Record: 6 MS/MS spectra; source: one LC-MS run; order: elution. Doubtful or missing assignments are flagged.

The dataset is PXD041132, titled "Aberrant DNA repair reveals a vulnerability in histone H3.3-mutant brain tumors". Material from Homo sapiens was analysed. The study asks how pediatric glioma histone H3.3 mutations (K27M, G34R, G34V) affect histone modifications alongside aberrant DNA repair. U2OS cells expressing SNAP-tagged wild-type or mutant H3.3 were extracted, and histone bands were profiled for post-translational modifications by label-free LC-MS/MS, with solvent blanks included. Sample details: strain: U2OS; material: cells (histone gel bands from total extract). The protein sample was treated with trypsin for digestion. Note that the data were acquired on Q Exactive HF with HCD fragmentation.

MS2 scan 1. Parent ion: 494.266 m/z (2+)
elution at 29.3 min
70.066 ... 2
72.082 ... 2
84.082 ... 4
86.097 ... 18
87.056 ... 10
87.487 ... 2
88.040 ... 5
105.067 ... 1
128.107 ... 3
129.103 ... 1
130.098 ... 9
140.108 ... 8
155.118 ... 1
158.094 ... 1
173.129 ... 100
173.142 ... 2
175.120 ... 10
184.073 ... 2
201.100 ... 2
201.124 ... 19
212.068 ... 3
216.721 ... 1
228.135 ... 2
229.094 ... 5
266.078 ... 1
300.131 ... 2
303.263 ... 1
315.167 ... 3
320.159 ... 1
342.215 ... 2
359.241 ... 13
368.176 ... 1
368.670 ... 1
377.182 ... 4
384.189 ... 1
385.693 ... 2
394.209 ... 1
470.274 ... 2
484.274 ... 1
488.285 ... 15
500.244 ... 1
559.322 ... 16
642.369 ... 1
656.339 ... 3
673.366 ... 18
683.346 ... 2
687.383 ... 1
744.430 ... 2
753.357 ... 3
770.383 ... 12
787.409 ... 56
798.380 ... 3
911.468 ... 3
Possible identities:
* SINNAEK(prop)R, very likely, 90%
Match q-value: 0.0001
From protein: Small ribosomal subunit protein uS8 (RPS15A, P62244)
Residues: 13-20
Organism: Homo sapiens
Neutral mass: 986.517 Da
Stretches of unproven order: S1-I2
Peak labels: 175.120 (y1); 359.241 (y2); 488.285 (y3); 559.322 (y4); 673.366 (y5); 787.409 (y6); 394.209 (y6++); 201.124 (b2); 315.167 (b3); 500.244 (b5); 158.094 (y1-NH3); 342.215 (y2-NH3); 470.274 (y3-H2O); 656.339 (y5-NH3); 770.383 (y6-NH3); 385.693 (y6-NH3++); 173.129 (a2); 201.100 (internal-NN-CO); 228.135 (internal-IN); 229.094 (internal-NN); 300.131 (internal-NNA); 86.097 (imm L/I); 87.056 (imm N)

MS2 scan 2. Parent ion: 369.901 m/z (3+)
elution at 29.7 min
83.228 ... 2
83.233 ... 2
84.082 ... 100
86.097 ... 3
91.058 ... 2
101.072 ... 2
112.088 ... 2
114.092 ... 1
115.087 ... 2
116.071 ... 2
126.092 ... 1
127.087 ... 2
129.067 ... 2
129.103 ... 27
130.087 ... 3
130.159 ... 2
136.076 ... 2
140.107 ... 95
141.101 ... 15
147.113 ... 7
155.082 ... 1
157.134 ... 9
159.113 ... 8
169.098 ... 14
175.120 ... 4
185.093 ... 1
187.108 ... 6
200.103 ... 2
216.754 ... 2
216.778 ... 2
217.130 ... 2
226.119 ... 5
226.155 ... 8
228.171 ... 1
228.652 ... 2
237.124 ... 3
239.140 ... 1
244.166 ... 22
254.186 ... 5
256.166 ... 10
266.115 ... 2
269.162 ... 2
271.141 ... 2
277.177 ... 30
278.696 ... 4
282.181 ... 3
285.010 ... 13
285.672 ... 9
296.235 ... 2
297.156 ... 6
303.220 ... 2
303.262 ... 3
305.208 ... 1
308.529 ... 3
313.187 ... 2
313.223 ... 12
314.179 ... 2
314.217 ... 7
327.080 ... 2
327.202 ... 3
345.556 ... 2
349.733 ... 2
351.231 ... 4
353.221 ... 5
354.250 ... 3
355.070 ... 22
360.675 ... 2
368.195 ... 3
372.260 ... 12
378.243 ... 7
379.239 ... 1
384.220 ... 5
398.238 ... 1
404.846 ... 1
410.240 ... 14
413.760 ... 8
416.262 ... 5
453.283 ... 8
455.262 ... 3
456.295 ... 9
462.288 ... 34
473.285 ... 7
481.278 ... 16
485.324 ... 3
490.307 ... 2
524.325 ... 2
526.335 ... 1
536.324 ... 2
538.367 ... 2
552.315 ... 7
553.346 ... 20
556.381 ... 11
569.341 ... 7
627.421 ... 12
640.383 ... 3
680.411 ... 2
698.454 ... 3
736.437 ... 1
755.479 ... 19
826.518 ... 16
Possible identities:
* K(prop)PAGAAK(prop)KPK, likely, 80%
* (prop)-KPAGAAK(prop)KPK, long shot, 10%
The doubt is over which residue is modified.
Neutral mass: 1106.681 Da
Peak labels for the leading candidate: 147.113 (y1); 244.166 (y2); 372.260 (y3); 556.381 (y4); 278.696 (y4++); 627.421 (y5); 314.217 (y5++); 698.454 (y6); 349.733 (y6++); 755.479 (y7); 378.243 (y7++); 826.518 (y8); 413.760 (y8++); 462.288 (y9++); 308.529 (y9+++); 282.181 (b2); 353.221 (b3); 410.240 (b4); 481.278 (b5); 552.315 (b6); 736.437 (b7); 129.103 (y1-H2O); 130.087 (y1-NH3); 226.155 (y2-H2O); 354.250 (y3-H2O); 157.134 (a1); 254.186 (a2); 453.283 (a5); 200.103 (internal-AGA); 226.119 (internal-PAG); 271.141 (internal-AGAA); 297.156 (internal-PAGA); 327.202 (internal-AAK(prop)); 368.195 (internal-PAGAA); 84.082 (imm K-NH3)

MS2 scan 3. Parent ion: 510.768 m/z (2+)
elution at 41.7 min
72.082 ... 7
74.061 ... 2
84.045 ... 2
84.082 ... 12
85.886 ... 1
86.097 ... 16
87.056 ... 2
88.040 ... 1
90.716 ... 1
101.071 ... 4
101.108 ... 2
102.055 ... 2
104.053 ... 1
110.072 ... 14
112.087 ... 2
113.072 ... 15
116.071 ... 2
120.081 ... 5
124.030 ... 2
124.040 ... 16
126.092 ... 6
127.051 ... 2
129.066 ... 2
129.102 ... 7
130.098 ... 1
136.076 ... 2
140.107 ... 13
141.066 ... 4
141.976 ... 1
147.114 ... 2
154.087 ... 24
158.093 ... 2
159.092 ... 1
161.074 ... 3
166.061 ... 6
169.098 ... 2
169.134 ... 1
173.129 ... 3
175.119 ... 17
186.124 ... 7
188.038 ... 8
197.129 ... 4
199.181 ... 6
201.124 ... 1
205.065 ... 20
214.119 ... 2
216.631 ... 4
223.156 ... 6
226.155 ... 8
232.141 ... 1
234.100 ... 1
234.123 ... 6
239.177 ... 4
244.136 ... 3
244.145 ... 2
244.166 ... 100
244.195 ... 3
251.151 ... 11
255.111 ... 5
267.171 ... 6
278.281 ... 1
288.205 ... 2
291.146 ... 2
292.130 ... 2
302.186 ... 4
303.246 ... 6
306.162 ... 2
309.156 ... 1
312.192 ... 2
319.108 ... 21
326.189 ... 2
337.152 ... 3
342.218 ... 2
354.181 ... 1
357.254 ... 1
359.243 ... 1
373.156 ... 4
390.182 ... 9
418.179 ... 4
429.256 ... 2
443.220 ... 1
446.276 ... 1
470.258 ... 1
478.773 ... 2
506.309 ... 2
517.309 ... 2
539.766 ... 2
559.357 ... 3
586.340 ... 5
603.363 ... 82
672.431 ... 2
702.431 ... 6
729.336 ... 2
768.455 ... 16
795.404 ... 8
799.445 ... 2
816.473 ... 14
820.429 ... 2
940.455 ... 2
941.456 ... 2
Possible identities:
* GM(ox)NVPFK(prop)R, very likely, 90%
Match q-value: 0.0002
From protein: Ragulator complex protein LAMTOR4 (LAMTOR4, Q0VGL1)
Residues: 58-65
Organism: Homo sapiens
Neutral mass: 1019.521 Da
Stretches of unproven order: G1-M2
Peak labels: 175.119 (y1); 359.243 (y2); 506.309 (y3); 603.363 (y4); 302.186 (y4++); 702.431 (y5); 816.473 (y6); 205.065 (b2); 319.108 (b3); 418.179 (b4); 158.093 (y1-NH3); 342.218 (y2-NH3); 586.340 (y4-NH3); 799.445 (y6-NH3); 141.066 (b2-CH4SO); 255.111 (b3-CH4SO); 390.182 (a4); 478.773 (precursor-CH4SO++); 72.082 (imm V); 87.056 (imm N); 104.053 (imm M); 112.087 (imm R-NH3); 120.081 (imm F)

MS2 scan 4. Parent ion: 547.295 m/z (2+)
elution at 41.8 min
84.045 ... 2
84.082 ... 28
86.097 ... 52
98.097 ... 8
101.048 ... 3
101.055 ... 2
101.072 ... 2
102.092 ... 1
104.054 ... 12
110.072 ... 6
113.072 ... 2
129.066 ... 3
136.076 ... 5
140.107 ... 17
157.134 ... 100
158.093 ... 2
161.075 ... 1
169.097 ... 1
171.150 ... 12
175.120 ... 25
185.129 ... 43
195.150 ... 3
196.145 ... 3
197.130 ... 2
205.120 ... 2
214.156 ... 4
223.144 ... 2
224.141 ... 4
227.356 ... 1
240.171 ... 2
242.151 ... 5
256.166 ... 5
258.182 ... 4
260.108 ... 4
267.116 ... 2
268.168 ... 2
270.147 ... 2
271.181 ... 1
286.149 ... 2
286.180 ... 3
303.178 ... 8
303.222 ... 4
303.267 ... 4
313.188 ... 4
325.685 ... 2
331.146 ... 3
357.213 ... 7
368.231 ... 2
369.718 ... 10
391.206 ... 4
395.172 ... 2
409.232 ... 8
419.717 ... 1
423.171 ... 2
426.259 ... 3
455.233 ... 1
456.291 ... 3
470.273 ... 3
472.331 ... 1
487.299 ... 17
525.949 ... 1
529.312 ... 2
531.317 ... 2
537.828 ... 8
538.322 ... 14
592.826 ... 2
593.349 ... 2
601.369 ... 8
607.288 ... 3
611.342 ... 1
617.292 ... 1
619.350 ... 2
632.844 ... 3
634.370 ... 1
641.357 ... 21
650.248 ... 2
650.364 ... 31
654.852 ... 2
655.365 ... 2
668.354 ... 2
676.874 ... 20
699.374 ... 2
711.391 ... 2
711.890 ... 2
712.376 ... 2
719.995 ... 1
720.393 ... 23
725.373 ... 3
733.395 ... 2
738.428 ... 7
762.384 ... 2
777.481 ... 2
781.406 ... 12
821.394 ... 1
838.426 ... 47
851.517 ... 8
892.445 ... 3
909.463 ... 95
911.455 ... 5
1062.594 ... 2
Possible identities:
* AIAGMYK(prop)QR, very likely, 90%
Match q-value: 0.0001
From protein: Protein PRRC1 (PRRC1, Q96M27)
Residues: 431-439
Organism: Homo sapiens
Neutral mass: 1092.575 Da
Stretches of unproven order: A1-I2
Peak labels: 175.120 (y1); 303.178 (y2); 487.299 (y3); 650.364 (y4); 325.685 (y4++); 781.406 (y5); 391.206 (y5++); 838.426 (y6); 419.717 (y6++); 909.463 (y7); 455.233 (y7++); 185.129 (b2); 256.166 (b3); 313.188 (b4); 607.288 (b6); 158.093 (y1-NH3); 286.149 (y2-NH3); 470.273 (y3-NH3); 821.394 (y6-NH3); 892.445 (y7-NH3); 157.134 (a2); 129.066 (internal-AG); 242.151 (internal-IAG); 260.108 (internal-AGM); 423.171 (internal-AGMY); 84.045 (imm Q-NH3); 86.097 (imm L/I); 101.072 (imm Q); 104.054 (imm M); 136.076 (imm Y)

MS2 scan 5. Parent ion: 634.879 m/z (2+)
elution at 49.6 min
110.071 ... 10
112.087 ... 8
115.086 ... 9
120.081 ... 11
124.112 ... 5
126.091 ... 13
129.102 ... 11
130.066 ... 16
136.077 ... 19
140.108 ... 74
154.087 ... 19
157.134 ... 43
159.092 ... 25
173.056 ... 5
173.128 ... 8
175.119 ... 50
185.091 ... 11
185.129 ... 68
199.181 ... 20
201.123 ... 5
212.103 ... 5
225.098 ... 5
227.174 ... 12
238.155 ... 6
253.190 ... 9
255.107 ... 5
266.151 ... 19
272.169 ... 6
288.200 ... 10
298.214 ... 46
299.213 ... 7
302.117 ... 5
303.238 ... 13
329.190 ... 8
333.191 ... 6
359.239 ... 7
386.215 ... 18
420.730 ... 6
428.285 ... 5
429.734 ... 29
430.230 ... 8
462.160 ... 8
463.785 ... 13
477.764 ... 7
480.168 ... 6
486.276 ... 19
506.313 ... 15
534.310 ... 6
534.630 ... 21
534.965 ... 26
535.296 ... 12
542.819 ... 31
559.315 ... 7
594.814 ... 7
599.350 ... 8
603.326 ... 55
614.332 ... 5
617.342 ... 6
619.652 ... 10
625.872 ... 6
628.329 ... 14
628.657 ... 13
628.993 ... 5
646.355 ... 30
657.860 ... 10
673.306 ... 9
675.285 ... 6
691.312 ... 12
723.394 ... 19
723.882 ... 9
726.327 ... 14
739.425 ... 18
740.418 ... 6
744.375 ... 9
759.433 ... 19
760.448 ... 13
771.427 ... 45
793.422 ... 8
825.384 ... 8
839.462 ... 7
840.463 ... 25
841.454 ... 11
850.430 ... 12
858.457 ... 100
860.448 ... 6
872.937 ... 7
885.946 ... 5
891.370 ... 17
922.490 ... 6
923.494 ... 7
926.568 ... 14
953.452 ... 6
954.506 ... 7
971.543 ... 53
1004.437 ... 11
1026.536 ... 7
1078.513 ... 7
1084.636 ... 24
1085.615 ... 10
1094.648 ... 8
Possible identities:
* ALLLSHQFK(prop)R, very likely, 90%
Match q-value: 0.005
From protein: Transmembrane protein 201 (TMEM201, Q5SNT2)
Residues: 184-193
Organism: Homo sapiens
Neutral mass: 1267.743 Da
Stretches of unproven order: A1-L2, H6-Q7
Peak labels: 175.119 (y1); 359.239 (y2); 506.313 (y3); 771.427 (y5); 386.215 (y5++); 858.457 (y6); 429.734 (y6++); 971.543 (y7); 486.276 (y7++); 1084.636 (y8); 542.819 (y8++); 185.129 (b2); 298.214 (b3); 1094.648 (b9); 617.342 (y4-NH3); 420.730 (y6-H2O++); 954.506 (y7-NH3); 477.764 (y7-NH3++); 534.310 (y8-NH3++); 157.134 (a2); 625.872 (precursor-H2O++); 173.128 (internal-LS-CO); 199.181 (internal-LL-CO); 201.123 (internal-LS); 225.098 (internal-SH); 227.174 (internal-LL); 110.071 (imm H); 112.087 (imm R-NH3); 120.081 (imm F)

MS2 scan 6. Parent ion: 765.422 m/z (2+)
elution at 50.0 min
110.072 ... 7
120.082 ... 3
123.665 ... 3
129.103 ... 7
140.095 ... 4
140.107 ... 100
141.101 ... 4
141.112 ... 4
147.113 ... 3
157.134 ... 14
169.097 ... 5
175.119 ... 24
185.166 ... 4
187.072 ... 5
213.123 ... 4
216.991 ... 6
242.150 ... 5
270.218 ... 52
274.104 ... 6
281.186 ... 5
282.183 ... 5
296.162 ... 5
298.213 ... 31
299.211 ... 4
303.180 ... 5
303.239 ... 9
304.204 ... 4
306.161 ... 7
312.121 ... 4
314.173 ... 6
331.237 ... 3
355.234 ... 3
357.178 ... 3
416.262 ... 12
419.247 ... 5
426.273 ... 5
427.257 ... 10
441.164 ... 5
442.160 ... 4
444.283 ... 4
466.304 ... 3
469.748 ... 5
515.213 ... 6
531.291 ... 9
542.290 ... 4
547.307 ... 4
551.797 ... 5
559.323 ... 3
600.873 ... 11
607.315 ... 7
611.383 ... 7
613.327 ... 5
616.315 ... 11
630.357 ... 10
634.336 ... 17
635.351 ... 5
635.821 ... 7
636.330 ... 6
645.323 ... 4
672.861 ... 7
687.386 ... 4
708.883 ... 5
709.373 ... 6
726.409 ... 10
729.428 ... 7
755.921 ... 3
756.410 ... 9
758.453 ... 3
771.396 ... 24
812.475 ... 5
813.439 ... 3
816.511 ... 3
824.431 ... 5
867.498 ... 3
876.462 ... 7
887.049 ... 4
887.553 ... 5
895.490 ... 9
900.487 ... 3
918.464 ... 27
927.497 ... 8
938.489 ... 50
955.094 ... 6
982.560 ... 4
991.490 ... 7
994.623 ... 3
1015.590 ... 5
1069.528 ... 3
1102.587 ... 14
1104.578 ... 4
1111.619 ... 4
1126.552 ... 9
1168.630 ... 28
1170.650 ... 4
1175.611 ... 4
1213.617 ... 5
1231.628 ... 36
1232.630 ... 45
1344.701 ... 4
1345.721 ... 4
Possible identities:
* LK(prop)GK(prop)DM(ox)VVDIQR, very likely, 90%
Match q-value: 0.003
From protein: Nuclear migration protein nudC (NUDC, Q9Y266)
Residues: 193-204
Organism: Homo sapiens
Neutral mass: 1528.829 Da
Stretches of unproven order: none
Peak labels: 175.119 (y1); 303.180 (y2); 416.262 (y3); 531.291 (y4); 630.357 (y5); 729.428 (y6); 876.462 (y7); 991.490 (y8); 1175.611 (y9); 1232.630 (y10); 708.883 (y11++); 298.213 (b2); 355.234 (b3); 900.487 (b7); 613.327 (y5-NH3); 927.497 (y8-CH4SO); 1111.619 (y9-CH4SO); 1168.630 (y10-CH4SO); 281.186 (b2-NH3); 270.218 (a2); 314.173 (internal-VVD); 357.178 (internal-GK(prop)D); 426.273 (internal-K(prop)GK(prop)); 427.257 (internal-VVDI)